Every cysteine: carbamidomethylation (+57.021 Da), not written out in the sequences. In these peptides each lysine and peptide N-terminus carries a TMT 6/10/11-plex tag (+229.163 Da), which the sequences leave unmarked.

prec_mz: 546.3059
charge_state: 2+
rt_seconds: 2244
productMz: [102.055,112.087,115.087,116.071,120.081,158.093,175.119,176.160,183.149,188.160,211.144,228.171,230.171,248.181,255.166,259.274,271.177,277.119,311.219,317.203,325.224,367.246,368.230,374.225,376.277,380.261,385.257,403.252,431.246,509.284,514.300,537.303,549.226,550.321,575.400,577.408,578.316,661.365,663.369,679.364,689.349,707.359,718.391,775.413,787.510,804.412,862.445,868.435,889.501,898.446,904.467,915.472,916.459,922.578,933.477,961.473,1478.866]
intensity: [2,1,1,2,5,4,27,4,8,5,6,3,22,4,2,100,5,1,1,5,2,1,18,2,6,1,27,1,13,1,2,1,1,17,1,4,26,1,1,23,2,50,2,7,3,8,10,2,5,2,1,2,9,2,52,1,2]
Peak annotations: 175.119 -> y1, 385.257 -> y3, 514.300 -> y4, 661.365 -> y5, 718.391 -> y6, 775.413 -> y7, 317.203 -> b1, 374.225 -> b2, 431.246 -> b3, 578.316 -> b4, 707.359 -> b5, 804.412 -> b6, 158.093 -> y1-NH3, 271.177 -> y2-NH3, 367.246 -> y3-H2O, 368.230 -> y3-NH3, 689.349 -> b5-H2O, 403.252 -> a3, 550.321 -> a4, 679.364 -> a5, 537.303 -> parent-H2O^2, 102.055 -> immonium E, 112.087 -> immonium R-NH3, 120.081 -> immonium F, 230.171 -> whole tag
Leading candidate: SGGFEPLR (99%)
Formula: C46[13C]4H79N12[15N]O14 | Mass error: -0.1 ppm | Intensity explained: 53% | Bond coverage: 7 of 7 | From protein: Uncharacterized protein YxjG (yxjG, P42318) | Position in protein: 290-297 | Measured neutral mass: 1090.597 Da | Order not fixed by the main ion series: none

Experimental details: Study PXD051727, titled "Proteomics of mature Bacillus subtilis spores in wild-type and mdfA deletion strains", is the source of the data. Source species: Bacillus subtilis PY79. Sample conditions: strain: PY79; material: mature spores; extract: high pH reversed-phase peptide fraction; fraction: 4. The sample was digested using trypsin. Which instrument? Orbitrap Fusion.